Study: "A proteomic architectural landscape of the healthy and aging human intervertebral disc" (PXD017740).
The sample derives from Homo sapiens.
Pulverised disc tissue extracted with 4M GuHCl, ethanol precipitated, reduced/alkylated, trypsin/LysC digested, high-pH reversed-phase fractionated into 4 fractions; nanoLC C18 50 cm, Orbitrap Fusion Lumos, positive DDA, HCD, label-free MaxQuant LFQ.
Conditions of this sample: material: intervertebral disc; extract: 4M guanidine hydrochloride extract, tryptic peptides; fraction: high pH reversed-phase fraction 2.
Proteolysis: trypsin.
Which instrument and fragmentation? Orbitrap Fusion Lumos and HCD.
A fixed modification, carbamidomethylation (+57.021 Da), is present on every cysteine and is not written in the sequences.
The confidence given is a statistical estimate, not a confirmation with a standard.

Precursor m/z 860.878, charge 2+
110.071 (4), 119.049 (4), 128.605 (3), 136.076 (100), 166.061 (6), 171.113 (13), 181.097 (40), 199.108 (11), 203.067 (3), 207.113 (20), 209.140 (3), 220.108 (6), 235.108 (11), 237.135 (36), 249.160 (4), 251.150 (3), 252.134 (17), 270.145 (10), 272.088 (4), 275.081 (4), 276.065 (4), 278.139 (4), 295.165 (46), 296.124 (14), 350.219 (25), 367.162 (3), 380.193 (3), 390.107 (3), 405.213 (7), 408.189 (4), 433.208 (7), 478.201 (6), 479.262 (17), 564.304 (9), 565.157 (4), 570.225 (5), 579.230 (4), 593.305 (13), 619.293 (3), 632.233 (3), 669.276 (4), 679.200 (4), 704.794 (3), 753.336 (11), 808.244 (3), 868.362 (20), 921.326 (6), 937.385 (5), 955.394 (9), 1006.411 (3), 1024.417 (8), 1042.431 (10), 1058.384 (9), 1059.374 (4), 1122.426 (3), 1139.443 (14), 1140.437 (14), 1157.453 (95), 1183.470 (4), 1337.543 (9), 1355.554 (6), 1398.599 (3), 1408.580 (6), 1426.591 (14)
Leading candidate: VHIENCDSSDPTAYL
ID confidence: 0.99
Close rivals: none
Modifications: only the fixed ones | Monoisotopic mass: 1719.7410 Da | Share of listed intensity explained: 86% | Backbone bonds with an ion: 11 of 14 | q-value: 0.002 | From protein: Leukocyte cell-derived chemotaxin-2 (LECT2, O14960) | Protein positions: 137-151 | Taxon: Homo sapiens | Order taken from the database: V1-H2, P11-T12, Y14-L15
Interpreted peaks:
110.07,imm. H
136.08,imm. Y
171.11,internal-PT-28
181.10,internal-PT-18
199.11,internal-PT
203.07,internal-DS
207.11,internal-AY-28
209.14,a2
235.11,internal-AY
237.14,b2
251.15,internal-HI
252.13,internal-PTA-18
270.15,internal-PTA
275.08,internal-NC
276.07,internal-CD
295.17,y2
350.22,b3
380.19,internal-HIE
390.11,internal-NCD
433.21,internal-PTAY
478.20,b8^2
479.26,b4
564.30,y5
570.23,b10-18^2
579.23,b10^2
593.31,b5
669.28,b12-18^2
704.79,b13-18^2
753.34,b6
868.36,b7
937.39,b8-18
955.39,b8
1024.42,b9-18
1042.43,b9
1139.44,b10-18
1140.44,b10-17
1157.45,b10
1337.54,b12-18
1355.55,b12
1398.60,a13
1408.58,b13-18
1426.59,b13